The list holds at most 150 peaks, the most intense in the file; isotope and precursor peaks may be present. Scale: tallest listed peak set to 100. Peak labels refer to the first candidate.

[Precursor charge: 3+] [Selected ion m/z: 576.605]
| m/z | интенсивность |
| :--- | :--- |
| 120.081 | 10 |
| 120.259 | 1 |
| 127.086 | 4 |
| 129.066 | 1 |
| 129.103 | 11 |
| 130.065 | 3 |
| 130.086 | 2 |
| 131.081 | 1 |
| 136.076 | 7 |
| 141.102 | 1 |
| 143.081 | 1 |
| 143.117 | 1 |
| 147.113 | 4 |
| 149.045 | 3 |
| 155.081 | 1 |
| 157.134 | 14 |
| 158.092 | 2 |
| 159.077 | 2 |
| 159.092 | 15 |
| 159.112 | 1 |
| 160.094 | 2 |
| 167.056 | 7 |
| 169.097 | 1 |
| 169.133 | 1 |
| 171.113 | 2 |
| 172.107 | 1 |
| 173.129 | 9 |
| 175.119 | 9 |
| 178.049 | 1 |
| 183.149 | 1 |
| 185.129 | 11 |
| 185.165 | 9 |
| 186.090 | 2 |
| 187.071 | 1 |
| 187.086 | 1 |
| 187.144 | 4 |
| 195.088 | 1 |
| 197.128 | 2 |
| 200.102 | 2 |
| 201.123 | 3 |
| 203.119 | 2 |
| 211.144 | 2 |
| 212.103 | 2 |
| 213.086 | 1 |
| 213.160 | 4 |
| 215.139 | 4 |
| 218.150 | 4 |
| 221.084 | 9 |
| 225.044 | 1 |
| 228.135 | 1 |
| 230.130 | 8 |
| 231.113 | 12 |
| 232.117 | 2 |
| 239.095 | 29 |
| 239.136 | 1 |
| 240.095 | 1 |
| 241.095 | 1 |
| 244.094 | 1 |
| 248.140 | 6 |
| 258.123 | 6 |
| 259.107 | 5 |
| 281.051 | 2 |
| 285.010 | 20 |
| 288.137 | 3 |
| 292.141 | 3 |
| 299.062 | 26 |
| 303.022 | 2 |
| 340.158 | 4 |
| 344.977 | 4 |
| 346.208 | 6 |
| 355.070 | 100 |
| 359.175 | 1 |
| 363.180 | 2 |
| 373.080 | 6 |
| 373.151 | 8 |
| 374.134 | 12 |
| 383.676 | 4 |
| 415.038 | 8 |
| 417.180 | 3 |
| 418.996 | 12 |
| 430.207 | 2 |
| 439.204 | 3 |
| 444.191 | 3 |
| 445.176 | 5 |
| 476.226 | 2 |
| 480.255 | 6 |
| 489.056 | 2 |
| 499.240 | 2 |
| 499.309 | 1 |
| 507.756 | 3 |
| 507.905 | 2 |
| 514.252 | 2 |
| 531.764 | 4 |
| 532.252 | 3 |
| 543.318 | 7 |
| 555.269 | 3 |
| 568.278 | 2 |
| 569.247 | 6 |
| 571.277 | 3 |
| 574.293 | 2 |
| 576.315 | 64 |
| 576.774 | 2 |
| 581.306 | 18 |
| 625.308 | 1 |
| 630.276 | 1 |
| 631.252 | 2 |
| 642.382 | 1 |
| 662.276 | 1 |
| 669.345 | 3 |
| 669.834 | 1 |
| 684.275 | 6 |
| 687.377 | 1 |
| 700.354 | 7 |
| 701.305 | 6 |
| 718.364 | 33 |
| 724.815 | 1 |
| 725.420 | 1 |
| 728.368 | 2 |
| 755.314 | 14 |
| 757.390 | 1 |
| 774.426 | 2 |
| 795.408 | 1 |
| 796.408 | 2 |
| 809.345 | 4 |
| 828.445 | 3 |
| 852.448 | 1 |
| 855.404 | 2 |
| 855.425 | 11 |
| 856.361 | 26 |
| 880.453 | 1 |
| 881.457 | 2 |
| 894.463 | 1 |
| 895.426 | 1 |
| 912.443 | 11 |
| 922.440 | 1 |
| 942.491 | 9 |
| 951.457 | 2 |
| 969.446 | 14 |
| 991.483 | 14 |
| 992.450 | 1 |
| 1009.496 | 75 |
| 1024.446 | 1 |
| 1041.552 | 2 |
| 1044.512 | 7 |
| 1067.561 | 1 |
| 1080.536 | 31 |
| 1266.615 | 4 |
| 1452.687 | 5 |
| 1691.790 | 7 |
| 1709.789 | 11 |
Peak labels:
175.12: y1
480.26: y4
581.31: y5
718.36: y6
855.43: y7
912.44: y8
1009.50: y9
1080.54: y10
1266.62: y11
1452.69: y13
158.09: y1-NH3
203.12: y3-H2O^2
700.35: y6-H2O
895.43: y8-NH3
991.48: y9-H2O
531.76: y10-H2O^2
532.25: y10-NH3^2
258.12: b2-H2O
259.11: b2-NH3
373.15: b3-H2O
374.13: b3-NH3
444.19: b4-H2O
445.18: b4-NH3
631.25: b5-NH3
701.31: b6-H2O
856.36: b8-NH3
248.14: a2
127.09: internal PG-CO
131.08: internal TG-CO
141.10: internal AP-CO
155.08: internal PG
159.08: internal TG
169.10: internal AP
187.07: internal DA
195.09: internal GH
292.14: internal PGH
363.18: internal APGH
120.08: immonium F
159.09: immonium W
160.09: immonium W isotope
Peptide call: QFDAWAPGHHTGTFR (99%)
Modified residues: none | Calculated mass: 1726.7964 Da | Cleavages seen: 10 of 14 | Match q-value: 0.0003 | Neutral mass: 1726.793 Da

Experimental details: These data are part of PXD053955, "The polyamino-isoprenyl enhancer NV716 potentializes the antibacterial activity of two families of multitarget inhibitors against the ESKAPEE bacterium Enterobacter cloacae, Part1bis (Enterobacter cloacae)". Sample source (organism): Enterobacter cloacae. Experimental condition: strain: ATCC 23355; material: cell lysate; extract: streptavidin enrichment of click-labelled proteins. Protease used: trypsin. Spectrometer: Q Exactive Plus. Charge deconvolution was applied to those fragments whose charge was readable.